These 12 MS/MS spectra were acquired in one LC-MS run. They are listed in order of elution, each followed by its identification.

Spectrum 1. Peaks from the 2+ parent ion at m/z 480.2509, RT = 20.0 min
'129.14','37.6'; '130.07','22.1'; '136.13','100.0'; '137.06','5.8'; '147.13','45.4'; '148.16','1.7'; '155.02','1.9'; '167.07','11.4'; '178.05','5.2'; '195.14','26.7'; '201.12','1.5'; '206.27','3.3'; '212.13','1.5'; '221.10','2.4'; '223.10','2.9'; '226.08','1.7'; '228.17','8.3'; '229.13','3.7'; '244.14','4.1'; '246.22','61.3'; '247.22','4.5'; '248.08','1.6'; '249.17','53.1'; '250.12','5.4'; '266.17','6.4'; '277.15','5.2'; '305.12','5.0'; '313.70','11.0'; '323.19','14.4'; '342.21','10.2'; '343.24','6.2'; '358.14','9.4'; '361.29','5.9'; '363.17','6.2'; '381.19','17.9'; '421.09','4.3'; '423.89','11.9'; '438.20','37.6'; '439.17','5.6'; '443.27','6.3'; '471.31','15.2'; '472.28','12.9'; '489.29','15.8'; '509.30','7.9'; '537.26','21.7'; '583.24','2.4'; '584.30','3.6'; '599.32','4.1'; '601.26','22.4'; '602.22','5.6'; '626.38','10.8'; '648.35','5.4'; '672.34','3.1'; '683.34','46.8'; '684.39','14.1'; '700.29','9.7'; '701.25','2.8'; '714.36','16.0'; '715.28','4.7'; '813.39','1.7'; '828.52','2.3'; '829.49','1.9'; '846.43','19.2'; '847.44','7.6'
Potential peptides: {"LYGHQDVK": "very strong"}
Peak labels: imm Y (136.13); y(2) (246.22); a(2) (249.17); y(6) (683.34); y(1) (147.13); y(1)-H2O (129.14); y(7) (846.43); b(6) (714.36); y(4) (489.29); y(6) iso1 (684.39); y(7) 2+ (423.89); y(5) 2+ (313.70); y(5) (626.38); y(6) 2+ (342.21); y(2)-H2O (228.17); y(7) iso1 (847.44); a(4) (443.27); y(3) (361.29); b(2) (277.15); b(6) iso1 (715.28); b(5) (599.32); y(7)-H2O (828.52); b(7) (813.39)

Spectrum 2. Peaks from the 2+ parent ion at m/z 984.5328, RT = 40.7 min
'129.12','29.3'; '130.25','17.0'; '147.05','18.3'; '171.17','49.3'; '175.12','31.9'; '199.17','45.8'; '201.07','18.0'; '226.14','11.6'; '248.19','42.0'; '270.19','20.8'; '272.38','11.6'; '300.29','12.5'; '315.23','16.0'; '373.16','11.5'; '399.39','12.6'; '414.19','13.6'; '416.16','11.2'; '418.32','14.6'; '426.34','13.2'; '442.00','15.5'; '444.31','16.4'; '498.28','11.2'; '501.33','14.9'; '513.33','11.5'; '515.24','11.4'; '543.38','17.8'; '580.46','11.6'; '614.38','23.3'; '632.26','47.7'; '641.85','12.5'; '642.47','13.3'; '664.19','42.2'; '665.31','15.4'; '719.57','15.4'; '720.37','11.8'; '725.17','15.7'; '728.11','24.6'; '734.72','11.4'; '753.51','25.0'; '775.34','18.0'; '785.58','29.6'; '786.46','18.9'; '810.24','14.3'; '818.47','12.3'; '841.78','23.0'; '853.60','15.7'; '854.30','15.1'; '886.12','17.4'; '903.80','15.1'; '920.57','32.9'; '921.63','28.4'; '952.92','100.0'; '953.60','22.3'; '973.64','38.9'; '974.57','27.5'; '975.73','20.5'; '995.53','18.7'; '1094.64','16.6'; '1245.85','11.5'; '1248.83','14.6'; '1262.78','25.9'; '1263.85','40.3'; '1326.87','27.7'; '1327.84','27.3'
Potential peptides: {"VVAEGGEPAAGRPVLM(ox)GITK": "very strong"}
Peak labels: a(2) (171.17); b(2) (199.17); y(13) 2+ (664.19); y(2) (248.19); b(11)-H2O (920.57); y(16) 2+ (785.58); y(1)-H2O (129.12); y(13) (1326.87); y(13) iso1 (1327.84); a(7) (614.38); b(3) (270.19); y(1) (147.05); b(12) (1094.64); y(4) (418.32); b(9) (810.24); b(7) (642.47); b(4) (399.39); b(6) (513.33)

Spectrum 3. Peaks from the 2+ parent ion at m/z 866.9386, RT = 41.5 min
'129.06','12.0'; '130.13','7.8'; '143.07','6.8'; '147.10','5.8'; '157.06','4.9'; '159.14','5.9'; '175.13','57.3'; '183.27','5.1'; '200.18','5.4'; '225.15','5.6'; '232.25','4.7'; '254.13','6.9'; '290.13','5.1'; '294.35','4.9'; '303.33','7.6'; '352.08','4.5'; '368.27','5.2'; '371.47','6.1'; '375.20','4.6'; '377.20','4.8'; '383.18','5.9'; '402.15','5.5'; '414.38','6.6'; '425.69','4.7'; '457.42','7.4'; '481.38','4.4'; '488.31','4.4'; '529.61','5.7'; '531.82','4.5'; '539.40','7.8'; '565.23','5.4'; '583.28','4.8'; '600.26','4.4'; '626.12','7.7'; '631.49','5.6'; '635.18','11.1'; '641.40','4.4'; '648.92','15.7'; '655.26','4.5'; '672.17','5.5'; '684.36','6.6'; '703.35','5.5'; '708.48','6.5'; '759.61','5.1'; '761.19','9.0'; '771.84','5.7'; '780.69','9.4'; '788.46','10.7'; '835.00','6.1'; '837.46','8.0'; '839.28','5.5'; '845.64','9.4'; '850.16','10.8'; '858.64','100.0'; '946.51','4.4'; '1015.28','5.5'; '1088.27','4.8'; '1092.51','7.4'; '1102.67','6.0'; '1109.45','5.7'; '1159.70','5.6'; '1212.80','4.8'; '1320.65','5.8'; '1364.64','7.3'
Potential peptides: {"RLVGLFC(cam)QQGHFDR": "very strong"}
Peak labels: y(1) (175.13); b(11) 2+ (648.92); a(1) (129.06); b(5) (539.40); y(11) (1364.64); b(9) (1102.67); y(5) (631.49); b(10) (1159.70); y(2) (290.13); y(1)-H2O (157.06); a(8) (946.51)

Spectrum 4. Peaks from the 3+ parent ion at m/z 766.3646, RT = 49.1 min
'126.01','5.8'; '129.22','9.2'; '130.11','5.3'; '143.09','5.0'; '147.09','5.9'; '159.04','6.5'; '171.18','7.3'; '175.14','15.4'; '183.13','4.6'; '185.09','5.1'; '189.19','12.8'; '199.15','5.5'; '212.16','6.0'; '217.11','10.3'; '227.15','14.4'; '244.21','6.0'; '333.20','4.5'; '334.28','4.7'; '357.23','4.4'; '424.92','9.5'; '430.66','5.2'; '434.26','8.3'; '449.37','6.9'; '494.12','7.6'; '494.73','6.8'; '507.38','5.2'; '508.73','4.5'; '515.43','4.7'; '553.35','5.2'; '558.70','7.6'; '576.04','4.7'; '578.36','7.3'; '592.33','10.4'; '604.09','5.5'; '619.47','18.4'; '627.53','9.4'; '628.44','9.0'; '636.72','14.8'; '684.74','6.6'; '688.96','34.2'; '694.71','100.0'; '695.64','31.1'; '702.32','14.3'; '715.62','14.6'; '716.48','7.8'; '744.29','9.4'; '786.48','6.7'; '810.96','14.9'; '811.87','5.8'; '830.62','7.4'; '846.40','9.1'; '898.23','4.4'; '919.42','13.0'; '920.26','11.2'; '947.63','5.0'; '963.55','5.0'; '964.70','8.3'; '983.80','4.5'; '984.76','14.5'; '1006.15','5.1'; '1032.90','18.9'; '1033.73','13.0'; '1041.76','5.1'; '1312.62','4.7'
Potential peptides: {"SEPEFAYSDRERDGLLEAGR": "strong"}
Peak labels: y(18) 3+ (694.71); y(1) (175.14); y(11) 2+ (636.72); y(7) (715.62); y(16)-H2O 2+ or y(16)-NH3 2+ (919.42); a(2) (189.19); b(2) (217.11); y(11) 3+ (424.92); y(11)-H2O 2+ (627.53); y(7) iso1 (716.48); y(8) (830.62); b(2)-H2O (199.15)

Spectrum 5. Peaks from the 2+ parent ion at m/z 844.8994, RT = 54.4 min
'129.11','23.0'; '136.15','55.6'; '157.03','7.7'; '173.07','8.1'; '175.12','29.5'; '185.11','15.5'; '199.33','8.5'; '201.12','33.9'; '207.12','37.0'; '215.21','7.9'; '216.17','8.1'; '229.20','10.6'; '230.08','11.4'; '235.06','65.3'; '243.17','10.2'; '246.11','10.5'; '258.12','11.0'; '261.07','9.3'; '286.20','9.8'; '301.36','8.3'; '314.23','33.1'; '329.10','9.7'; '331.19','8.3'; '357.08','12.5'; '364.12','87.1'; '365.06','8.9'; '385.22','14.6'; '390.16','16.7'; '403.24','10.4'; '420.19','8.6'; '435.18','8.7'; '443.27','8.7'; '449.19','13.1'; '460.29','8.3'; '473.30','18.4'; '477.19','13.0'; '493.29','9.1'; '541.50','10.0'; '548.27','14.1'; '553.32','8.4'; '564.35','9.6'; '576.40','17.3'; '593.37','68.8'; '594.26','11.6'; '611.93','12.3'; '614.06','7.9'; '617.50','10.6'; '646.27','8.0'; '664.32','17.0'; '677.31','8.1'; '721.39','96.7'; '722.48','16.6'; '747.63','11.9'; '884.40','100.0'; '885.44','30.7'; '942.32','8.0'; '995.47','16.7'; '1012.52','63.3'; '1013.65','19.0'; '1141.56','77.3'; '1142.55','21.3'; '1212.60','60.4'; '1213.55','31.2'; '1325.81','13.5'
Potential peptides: {"YAELAEQYGAPSYAR": "very strong"}
Peak labels: y(8) (884.40); y(7) (721.39); b(3) (364.12); y(10) (1141.56); y(5) (593.37); b(2) (235.06); y(9) (1012.52); y(11) (1212.60); a(2) (207.12); y(11) iso1 (1213.55); y(8) iso1 (885.44); y(1) (175.12); y(10) iso1 (1142.55); y(9) iso1 (1013.65); y(6) (664.32); y(9)-NH3 (995.47); y(7) iso1 (722.48); b(5) (548.27); y(12) (1325.81); a(4) (449.19); b(4) (477.19); y(5) iso1 (594.26); y(2)-NH3 (229.20); y(2) (246.11); b(3) iso1 (365.06); b(6) (677.31); y(6)-H2O (646.27); y(1)-H2O (157.03)

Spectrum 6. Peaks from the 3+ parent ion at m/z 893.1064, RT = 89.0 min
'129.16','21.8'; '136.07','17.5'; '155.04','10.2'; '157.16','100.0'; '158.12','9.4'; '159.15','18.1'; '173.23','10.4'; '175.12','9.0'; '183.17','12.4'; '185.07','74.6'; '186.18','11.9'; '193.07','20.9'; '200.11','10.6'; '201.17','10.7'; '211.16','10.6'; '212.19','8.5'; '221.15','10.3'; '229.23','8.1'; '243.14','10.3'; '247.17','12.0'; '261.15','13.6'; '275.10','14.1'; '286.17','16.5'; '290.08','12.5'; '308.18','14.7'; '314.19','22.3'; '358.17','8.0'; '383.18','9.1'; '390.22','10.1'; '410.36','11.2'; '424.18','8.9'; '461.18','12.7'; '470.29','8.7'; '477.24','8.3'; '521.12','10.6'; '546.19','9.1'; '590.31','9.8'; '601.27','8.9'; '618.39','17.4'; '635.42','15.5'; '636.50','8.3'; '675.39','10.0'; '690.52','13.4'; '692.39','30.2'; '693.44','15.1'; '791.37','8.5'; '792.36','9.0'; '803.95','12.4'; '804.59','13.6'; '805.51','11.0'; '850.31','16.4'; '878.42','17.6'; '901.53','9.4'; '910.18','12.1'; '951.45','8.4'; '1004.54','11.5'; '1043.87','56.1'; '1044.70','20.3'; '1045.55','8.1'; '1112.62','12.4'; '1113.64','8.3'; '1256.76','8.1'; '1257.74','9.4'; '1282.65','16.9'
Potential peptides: {"ALEYDPGLAAAHWGIAYSVGPNYNK": "very strong"}
Peak labels: a(2) (157.16); b(2) (185.07); y(20) 2+ (1043.87); y(6) (692.39); b(3) (314.19); y(1)-H2O (129.16); imm W (159.15); y(8) (878.42); imm Y (136.07); y(12) (1282.65); a(3) (286.17); y(5) (635.42); y(6) iso1 (693.44); y(2) (261.15); y(10) (1112.62); y(17) 2+ (910.18); y(2)-H2O (243.14); y(3) (424.18); y(7) (791.37); y(10) iso1 (1113.64); b(4) (477.24); y(5) iso1 (636.50)

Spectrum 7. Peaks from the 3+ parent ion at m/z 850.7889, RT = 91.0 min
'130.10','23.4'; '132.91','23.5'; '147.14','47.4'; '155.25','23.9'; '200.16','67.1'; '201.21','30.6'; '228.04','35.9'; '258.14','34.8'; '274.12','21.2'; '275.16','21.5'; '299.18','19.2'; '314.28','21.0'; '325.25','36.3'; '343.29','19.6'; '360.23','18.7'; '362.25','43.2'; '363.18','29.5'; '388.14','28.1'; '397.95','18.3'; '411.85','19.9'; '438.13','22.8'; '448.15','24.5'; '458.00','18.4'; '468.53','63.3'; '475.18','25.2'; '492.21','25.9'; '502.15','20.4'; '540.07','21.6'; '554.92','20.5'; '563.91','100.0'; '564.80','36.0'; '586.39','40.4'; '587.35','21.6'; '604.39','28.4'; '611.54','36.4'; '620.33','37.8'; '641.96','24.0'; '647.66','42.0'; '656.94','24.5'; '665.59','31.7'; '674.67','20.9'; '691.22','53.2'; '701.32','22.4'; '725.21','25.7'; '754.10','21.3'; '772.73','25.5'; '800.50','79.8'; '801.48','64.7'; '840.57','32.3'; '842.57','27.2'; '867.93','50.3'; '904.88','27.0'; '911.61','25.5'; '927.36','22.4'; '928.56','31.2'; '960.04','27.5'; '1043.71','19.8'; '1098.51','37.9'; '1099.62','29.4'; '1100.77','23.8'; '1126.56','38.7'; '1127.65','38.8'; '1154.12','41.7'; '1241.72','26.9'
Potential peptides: {"DASGTLRPAADALAAAGLQPVQLSEK": "strong"}
Peak labels: b(12) 2+ (563.91); y(7) (800.50); b(15) 2+ (691.22); y(1) (147.14); b(12) (1126.56); y(10) (1098.51); b(13) 2+ (620.33); y(8) (928.56); y(3) (363.18); y(10) iso1 (1099.62); y(5) (604.39); y(1)-NH3 (130.10); b(7) (701.32); b(3) (274.12)

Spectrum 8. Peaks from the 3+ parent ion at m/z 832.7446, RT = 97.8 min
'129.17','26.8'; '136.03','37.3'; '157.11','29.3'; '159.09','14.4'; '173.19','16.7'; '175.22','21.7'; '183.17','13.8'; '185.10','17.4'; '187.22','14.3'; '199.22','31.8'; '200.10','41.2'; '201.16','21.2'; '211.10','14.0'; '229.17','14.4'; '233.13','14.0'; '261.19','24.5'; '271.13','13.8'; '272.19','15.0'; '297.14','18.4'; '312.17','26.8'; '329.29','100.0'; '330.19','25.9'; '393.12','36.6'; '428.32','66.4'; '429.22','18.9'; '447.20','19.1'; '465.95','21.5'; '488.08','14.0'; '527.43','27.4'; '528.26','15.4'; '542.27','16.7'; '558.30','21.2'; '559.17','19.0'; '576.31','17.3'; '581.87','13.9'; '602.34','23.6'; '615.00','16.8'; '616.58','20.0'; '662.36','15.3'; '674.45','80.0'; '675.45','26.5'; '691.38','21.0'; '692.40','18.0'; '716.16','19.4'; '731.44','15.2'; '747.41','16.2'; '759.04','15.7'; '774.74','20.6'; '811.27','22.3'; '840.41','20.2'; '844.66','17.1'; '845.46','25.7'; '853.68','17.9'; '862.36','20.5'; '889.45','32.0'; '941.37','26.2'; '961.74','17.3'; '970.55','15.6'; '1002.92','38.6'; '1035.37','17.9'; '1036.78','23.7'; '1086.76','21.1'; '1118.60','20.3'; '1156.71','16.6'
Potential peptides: {"FLDGHTPAYDLTYNDVFVVPGR": "strong"}
Peak labels: y(3) (329.29); y(6) (674.45); y(4) (428.32); imm Y (136.03); y(5) (527.43); y(6) iso1 (675.45); b(2) (261.19); y(1) (175.22); y(20) 2+ (1118.60); y(4) iso1 (429.22); b(18) 2+ (1035.37)

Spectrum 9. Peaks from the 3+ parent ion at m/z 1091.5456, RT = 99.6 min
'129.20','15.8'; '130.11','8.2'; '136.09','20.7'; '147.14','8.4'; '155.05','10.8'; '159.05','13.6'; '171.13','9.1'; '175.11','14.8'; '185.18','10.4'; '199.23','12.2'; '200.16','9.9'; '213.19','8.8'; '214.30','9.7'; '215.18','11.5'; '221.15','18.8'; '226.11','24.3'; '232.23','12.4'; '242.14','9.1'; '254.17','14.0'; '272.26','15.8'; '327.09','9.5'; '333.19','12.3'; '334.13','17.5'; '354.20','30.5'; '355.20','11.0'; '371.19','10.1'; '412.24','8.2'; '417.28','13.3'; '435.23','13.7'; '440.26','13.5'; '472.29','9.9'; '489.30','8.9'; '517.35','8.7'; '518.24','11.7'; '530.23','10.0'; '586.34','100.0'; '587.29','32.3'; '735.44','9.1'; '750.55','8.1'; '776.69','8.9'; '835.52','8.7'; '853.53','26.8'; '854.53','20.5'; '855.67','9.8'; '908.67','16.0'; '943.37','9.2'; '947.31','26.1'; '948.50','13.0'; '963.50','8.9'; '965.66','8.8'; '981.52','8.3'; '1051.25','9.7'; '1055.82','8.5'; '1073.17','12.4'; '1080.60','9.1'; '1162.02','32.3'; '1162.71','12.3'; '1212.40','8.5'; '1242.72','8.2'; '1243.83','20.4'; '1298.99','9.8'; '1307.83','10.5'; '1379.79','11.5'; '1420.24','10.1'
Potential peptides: {"YGLTPQQYPDFAALRGDPSDNLPGIPGVGEK": "very strong"}
Peak labels: y(6) (586.34); y(23) 2+ (1162.02); y(6) iso1 (587.29); y(9) (853.53); imm Y (136.09); b(2) (221.15); b(3) (334.13); b(4) (435.23); b(4)-H2O (417.28); y(3) (333.19); y(14) (1379.79); y(5)-NH3 (472.29); y(11) (1080.60); y(5) (489.30); y(16) 2+ (776.69); y(9)-H2O (835.52); y(21) 2+ (1055.82); y(1) (147.14)

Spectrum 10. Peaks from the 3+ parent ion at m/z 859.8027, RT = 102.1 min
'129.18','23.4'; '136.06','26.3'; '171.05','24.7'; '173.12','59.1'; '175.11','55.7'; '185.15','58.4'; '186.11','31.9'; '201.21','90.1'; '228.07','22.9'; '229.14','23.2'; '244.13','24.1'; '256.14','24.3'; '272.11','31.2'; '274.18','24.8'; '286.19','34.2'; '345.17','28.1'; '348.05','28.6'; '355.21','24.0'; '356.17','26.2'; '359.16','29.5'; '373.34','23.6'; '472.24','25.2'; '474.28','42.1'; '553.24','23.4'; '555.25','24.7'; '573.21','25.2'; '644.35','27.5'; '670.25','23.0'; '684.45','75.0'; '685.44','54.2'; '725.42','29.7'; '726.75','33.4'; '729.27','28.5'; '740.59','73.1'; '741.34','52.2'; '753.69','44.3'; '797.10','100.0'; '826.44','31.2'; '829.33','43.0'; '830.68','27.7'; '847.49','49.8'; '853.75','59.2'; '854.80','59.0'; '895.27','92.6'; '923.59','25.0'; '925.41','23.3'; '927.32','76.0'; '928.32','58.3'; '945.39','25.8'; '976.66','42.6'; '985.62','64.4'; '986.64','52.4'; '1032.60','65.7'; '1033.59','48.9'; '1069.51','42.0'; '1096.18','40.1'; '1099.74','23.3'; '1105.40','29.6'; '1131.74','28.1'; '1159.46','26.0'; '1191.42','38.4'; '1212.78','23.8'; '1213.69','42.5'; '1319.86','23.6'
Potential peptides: {"RAPWVDVVFGTHNIGSLPTLLER": "strong"}
Peak labels: b(14) 2+ (797.10); y(17) 2+ (927.32); b(13) 2+ (740.59); y(9) (985.62); p-H2O 3+ (853.75); y(1) (175.11); b(6) (725.42); b(8) (923.59); b(4) 2+ (256.14); y(11) (1212.78); a(1) (129.18); b(17) 2+ (925.41); b(2) (228.07)

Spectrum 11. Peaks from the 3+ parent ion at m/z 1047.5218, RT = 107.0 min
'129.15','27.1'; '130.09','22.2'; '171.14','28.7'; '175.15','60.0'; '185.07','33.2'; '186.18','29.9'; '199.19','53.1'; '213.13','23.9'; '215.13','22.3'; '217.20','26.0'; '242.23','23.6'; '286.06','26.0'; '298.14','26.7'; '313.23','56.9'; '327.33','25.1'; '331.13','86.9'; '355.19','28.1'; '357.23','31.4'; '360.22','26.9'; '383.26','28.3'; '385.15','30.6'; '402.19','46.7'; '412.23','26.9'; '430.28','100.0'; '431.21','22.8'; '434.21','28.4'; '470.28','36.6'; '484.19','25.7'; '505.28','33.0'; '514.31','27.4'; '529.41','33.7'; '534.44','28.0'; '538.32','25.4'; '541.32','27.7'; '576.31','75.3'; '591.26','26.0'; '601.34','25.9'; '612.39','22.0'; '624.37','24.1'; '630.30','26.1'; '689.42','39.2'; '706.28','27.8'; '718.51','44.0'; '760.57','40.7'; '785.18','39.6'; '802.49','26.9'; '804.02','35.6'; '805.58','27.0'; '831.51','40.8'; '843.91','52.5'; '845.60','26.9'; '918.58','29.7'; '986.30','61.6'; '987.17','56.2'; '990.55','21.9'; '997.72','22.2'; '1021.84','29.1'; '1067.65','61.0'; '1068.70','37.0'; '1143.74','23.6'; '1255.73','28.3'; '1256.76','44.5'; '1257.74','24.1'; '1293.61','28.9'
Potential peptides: {"DTNVVTPSGLDAPGMPFWSTPHDLAVIFR": "strong"}
Peak labels: b(4) (430.28); b(3) (331.13); y(17) 2+ (986.30); y(9) (1067.65); y(1) (175.15); y(14) 2+ (843.91); y(6) (718.51); y(9) iso1 (1068.70); b(5) (529.41); y(18) 2+ (1021.84); y(11) (1255.73); y(4) (534.44); y(22) 3+ (805.58); b(4)-H2O (412.23); b(6) (630.30); b(2) (217.20); b(4) iso1 (431.21); b(6)-H2O (612.39)

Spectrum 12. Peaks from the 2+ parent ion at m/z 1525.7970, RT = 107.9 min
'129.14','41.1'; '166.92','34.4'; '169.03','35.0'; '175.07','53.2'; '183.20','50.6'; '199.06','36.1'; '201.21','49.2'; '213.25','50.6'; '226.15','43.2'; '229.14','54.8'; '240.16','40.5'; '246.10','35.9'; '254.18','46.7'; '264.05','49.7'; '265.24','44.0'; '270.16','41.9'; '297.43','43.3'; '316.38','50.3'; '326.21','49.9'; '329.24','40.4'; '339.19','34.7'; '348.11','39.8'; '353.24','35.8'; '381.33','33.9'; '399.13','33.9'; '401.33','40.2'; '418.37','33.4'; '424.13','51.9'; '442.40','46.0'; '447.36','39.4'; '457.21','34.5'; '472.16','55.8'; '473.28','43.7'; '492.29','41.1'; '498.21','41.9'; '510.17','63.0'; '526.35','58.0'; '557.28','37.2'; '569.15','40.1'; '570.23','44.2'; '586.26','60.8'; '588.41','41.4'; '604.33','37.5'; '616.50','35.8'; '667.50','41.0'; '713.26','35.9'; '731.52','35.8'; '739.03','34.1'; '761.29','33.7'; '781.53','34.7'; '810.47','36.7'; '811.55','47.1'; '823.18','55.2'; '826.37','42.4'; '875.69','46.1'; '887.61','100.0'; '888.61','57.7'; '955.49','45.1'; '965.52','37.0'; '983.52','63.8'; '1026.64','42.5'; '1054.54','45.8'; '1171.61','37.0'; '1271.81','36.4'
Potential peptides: {"EVFDLLEHAPIDVAVMTAPDGTLAGVLTR": "strong"}
Peak labels: y(9) (887.61); b(8) (983.52); b(5)-H2O (586.26); y(9) iso1 (888.61); b(2) (229.14); y(1) (175.07); a(2) (201.21); b(9) (1054.54); a(3) (348.11); b(5) (604.33); b(8)-H2O (965.52); y(13) (1271.81); y(6) (616.50)

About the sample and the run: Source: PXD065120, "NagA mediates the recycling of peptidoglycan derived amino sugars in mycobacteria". This sample is of Mycolicibacterium smegmatis origin. The sample: material: whole cells; medium: Middlebrook 7H9; time: mid-exponential phase (OD600 0.8); genotype: wild type. Proteins were cut into peptides with trypsin. The mass spectrometer used for acquisition was Orbitrap Fusion. Fragment masses are of low resolution, good to about 0.5 m/z.